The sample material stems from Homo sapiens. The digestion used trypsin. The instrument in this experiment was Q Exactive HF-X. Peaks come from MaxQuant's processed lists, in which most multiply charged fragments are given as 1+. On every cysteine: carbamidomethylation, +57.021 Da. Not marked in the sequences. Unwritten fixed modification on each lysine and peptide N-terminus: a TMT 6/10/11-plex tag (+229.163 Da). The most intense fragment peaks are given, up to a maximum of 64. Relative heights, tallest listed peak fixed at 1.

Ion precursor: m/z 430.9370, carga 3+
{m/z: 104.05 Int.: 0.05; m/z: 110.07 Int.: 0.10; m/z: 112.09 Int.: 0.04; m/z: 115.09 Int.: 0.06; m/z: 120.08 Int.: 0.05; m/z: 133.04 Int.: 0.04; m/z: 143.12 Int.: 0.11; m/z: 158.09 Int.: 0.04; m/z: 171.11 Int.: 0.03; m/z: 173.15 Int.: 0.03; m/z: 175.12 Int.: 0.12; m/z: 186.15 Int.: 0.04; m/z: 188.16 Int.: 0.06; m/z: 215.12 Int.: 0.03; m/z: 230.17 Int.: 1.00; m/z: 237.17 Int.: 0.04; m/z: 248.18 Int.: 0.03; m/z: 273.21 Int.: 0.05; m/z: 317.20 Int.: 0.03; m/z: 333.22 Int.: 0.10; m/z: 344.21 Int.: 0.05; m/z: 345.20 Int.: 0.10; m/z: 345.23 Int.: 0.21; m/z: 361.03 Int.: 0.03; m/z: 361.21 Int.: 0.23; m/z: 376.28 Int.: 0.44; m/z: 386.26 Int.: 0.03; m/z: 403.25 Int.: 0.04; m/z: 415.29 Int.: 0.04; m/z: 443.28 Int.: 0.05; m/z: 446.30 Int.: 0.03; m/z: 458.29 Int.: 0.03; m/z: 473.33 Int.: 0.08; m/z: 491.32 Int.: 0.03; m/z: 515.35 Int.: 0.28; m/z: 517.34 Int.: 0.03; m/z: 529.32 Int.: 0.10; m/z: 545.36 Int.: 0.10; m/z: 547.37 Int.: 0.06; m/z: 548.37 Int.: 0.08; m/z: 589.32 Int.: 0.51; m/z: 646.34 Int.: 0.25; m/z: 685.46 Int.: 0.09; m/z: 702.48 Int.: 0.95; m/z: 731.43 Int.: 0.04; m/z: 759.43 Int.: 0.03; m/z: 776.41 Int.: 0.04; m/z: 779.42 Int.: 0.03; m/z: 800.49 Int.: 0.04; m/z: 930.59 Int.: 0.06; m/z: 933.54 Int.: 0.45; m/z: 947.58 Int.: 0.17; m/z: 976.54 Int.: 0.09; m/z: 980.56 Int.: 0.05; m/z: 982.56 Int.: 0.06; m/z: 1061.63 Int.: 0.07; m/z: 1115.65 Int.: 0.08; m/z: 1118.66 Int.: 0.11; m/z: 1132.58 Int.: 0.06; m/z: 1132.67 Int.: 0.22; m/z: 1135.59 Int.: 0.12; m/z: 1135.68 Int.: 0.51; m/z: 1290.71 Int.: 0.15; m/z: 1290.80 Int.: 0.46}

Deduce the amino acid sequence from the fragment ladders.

Precursor m/z 430.9370, charge 3+, neutral mass 1289.789 Da.

y fragments, read from the C-terminus, starting with one water and one proton (19.018):
y1 376.28: +357.26 = K(+229.16)
y(n) 702.48: +326.20 = a gap, left open
y(n) 930.59: +228.11 = perhaps D + L/I, or E + V, or M + P (order unknown)
The last y ion falls 360.21 short of MH+, which corresponds to M with the terminal +229.16

Reading from the N-terminal end, the b series starts at a proton (1.007):
b1 361.21: +360.20 = M with the terminal +229.16
b3 589.32: +228.11 = perhaps D + L/I, or E + V, or M + P (order unknown)
b4 646.34: +57.02 = G
b5 759.43: +113.09 = L/I
Gap from the last b ion to MH+ - H2O: 513.36 = perhaps K(+229.16) + R (order unknown)

From b 759.43, y 376.28 and the neutral mass: 156.09 = R

Reading, N- to C-terminus: M<gap 228.11>GLRK (unresolved stretches are given as masses). L is written for L/I.

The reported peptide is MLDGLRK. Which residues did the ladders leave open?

LD weighs 228.111, for the gap of 228.11.
Peptide mass: 1289.790 Da (calculated).

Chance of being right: 0.98
Fragment ions: {"104.05": "imm(M)", "112.09": "imm(R-NH3)", "230.17": "intact tag", "333.22": "a1", "361.21": "b1", "376.28": "y1", "446.30": "a2", "515.35": "y2-NH3", "589.32": "b3", "646.34": "b4", "685.46": "y4-NH3", "702.48": "y4", "731.43": "a5", "759.43": "b5", "800.49": "y5-NH3", "930.59": "y6", "1290.80": "precursor"}